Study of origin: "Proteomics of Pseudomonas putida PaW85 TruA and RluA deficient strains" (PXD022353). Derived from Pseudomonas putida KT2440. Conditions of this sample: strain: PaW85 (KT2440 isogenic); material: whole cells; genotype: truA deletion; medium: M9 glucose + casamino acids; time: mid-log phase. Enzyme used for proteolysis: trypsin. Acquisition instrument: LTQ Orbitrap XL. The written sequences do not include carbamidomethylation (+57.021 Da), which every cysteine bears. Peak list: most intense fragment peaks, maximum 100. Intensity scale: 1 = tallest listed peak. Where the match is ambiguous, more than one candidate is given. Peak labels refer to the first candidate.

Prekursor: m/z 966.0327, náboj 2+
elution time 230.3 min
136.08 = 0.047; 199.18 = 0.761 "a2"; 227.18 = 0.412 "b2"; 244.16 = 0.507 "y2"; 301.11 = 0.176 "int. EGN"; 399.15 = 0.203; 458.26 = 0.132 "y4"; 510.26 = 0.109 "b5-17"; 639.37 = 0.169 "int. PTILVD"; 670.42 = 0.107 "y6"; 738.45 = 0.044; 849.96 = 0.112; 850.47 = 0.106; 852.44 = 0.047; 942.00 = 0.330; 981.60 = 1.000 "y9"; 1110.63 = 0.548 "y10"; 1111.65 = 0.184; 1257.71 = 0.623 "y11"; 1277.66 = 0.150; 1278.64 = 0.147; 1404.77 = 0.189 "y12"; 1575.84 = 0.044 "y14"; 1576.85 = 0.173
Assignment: LIEGNFFEPTILVDVPK, tentative / IIEGNFFEPTILVDVPK, tentative
The I/L forms fit the peaks equally well.
Measured neutral mass: 1930.051 Da